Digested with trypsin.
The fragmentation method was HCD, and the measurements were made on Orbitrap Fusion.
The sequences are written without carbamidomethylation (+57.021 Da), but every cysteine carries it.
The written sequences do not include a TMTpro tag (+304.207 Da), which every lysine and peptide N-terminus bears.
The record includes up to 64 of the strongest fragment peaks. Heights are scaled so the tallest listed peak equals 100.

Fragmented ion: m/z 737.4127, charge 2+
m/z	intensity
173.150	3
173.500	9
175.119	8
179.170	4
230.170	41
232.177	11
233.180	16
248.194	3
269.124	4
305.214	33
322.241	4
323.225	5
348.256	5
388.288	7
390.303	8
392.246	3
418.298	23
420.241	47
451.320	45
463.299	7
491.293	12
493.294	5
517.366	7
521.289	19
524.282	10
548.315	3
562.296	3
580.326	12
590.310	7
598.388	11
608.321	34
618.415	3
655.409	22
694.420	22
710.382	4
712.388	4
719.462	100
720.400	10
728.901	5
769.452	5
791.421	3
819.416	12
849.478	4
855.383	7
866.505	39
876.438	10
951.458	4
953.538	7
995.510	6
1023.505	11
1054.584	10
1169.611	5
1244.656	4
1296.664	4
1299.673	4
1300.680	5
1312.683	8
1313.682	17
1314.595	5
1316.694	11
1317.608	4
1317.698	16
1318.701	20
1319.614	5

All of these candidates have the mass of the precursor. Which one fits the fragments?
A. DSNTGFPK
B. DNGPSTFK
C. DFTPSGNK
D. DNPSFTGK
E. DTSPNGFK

The peptide is DTSPNGFK (E). Compare the matched b and y ions: 4 for A, 6 for B, 4 for C, 4 for D and 13 for E.

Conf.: 99%
Peak identities: int(PNG) at 269.124 | intact tag at 305.214 | a1 at 392.246 | b1 at 420.241 | y1 at 451.320 | a2 at 493.294 | b2 at 521.289 | a3 at 580.326 | b3-H2O at 590.310 | y2 at 598.388 | b3 at 608.321 | y3 at 655.409 | prec-NH3 2+ at 728.901 | y4 at 769.452 | a5 at 791.421 | b5 at 819.416 | y5-NH3 at 849.478 | y5 at 866.505 | b6 at 876.438 | y6 at 953.538 | a7 at 995.510 | b7 at 1023.505 | y7 at 1054.584